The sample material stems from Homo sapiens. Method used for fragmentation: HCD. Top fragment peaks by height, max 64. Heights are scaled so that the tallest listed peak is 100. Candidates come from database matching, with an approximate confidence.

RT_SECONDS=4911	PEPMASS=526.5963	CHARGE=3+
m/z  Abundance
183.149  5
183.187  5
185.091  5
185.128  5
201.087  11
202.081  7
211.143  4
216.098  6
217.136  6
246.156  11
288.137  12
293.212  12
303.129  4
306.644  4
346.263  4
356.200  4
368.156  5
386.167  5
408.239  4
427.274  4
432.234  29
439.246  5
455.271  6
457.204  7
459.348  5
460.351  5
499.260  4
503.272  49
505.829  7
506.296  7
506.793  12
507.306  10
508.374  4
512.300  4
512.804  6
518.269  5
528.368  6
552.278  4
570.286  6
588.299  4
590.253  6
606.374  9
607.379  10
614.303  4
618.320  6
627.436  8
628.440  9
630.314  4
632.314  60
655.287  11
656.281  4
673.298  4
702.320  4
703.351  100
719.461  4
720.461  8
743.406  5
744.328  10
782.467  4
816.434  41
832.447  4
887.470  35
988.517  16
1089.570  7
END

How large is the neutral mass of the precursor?
1576.767 Da; that is (m/z − 1.00728) times 3.

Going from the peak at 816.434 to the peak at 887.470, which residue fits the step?
The gap is 71.036, which matches alanine (A), residue mass 71.037.

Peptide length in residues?
14 residues in total.

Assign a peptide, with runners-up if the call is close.
[Carbamyl]-MLSNTTAIAEAWAR
Confidence: 99%
Close rivals: none

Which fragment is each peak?
703.351 = y6, 632.314 = y5, 503.272 = y4, 816.434 = y7, 887.470 = y8, 432.234 = y3, 988.517 = y9, 288.137 = b2, 201.087 = int AE, 246.156 = y2, 744.328 = b7-H2O, 202.081 = int SN, 1089.570 = y10, 590.253 = b5, 216.098 = int NT, 185.128 = int AI, 614.303 = y5-H2O, 673.298 = b6-H2O, 303.129 = int SNT

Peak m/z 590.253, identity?
It is b5 at m/z 590.253: the first 5 residues (MLSNT), charge 1+.

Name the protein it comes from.
Tubulin alpha-1A chain (TUBA1A, Q71U36), residues 377 to 390; number of other genes with the same peptide: 6.